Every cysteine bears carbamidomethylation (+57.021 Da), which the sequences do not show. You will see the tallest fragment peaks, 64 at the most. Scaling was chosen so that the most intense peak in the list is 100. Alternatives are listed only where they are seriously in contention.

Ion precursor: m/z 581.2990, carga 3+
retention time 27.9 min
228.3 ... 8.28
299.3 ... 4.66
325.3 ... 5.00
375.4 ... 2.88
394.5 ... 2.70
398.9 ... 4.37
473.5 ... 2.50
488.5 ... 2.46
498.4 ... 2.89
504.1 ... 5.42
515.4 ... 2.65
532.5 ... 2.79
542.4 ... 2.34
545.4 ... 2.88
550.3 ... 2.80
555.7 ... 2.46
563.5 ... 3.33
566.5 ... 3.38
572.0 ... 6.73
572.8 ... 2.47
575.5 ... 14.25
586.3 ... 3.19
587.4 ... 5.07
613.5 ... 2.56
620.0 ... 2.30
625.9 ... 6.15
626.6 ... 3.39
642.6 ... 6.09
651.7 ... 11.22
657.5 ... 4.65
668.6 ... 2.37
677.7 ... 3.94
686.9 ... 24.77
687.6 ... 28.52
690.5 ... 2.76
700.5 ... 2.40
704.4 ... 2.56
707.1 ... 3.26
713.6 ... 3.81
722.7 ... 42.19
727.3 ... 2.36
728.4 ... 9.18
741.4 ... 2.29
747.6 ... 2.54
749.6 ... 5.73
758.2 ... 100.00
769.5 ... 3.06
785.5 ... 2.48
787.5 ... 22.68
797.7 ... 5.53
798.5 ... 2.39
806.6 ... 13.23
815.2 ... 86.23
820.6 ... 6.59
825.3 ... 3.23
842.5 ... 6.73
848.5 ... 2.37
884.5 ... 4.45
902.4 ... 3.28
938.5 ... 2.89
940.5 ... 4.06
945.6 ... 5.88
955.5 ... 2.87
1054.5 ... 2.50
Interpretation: INAAAQRDDPDSLLSR
P(correct): 0.99
Formula: C71H120N24O27
Precursor error: -0.2 ppm
Share of listed intensity explained: 61%
Bond coverage: 12 of 15
Stretches of unproven order: R7-D8, L14-R16
Interpreted peaks: 228.3 b2 | 299.3 b3 | 375.4 y3 | 488.5 y4 | 575.5 y5 | 587.4 y10++ | 651.7 y11++ | 686.9 y12++ | 690.5 y6 | 722.7 y13++ | 758.2 y14++ | 769.5 y7-H2O | 787.5 y7 | 815.2 y15++ | 902.4 y8 | 955.5 b9

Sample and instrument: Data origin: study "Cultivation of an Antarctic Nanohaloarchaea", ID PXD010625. Experimental condition: run type: fraction series; organism: Candidatus Nanohaloarchaeum antarcticus with Halorubrum lacusprofundi (enrichment co-culture); material: cells (whole cell protein extract); extract: SDS-PAGE gel slice, in-gel trypsin digest; fraction: gel slice 52-95 kDa. Cleaved with trypsin. These spectra were measured on Orbitrap Fusion Lumos. MS2 resolution: low (0.5 m/z tolerance).